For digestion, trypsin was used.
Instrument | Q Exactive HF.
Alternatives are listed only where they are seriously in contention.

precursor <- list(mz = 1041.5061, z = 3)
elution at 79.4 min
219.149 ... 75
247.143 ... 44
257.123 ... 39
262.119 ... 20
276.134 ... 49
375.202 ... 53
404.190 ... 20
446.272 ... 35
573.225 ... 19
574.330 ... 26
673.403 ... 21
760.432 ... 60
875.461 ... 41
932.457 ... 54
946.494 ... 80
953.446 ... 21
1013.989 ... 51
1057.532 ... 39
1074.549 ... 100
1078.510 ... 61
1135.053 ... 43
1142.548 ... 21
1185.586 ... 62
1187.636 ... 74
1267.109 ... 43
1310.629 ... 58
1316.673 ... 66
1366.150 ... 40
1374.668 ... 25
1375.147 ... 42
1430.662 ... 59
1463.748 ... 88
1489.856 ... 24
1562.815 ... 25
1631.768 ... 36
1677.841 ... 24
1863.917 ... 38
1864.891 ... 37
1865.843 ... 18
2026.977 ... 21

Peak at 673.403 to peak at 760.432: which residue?
The gap is 87.029, which matches serine (S), residue mass 87.032.

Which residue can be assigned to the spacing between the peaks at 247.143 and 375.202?
Spacing 128.059 -> glutamine (Q), residue mass 128.059.

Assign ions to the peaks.
a2 (219.149), b2 (247.143), int QQ (257.123), int FQ (276.134), b3 (375.202), int FQQ (404.190), y4 (446.272), y5 (574.330), y6 (673.403), y7 (760.432), y8 (875.461), y17^2+ (932.457), y9 (946.494), y18^2+ (1013.989), y10-NH3 (1057.532), y10 (1074.549), y19^2+ (1078.510), y20^2+ (1135.053), y21^2+ (1185.586), y11 (1187.636), y22^2+ (1267.109), y23^2+ (1310.629), y12 (1316.673), y24-NH3^2+ (1366.150), y13 (1463.748), y14 (1562.815), y15 (1677.841), y17 (1863.917), y18 (2026.977)

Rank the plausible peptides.
VFQQSYTLEYGEDVFEIQADSVQGNKK
Reliability: 99%
Other candidates: none found

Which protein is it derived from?
Adenine phosphoribosyltransferase (100118164, A0A7M7HAH9), residues 94 to 120.

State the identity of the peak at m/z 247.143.
m/z 247.143 is assigned as b2, that is, the first 2 residues (VF), charge 1+.

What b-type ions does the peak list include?
b2 and b3.

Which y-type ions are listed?
y4, y5, y6, y7, y8, y9, y10, y11, y12, y13, y14, y15, y17, y18, y19, y20, y21, y22 and y23.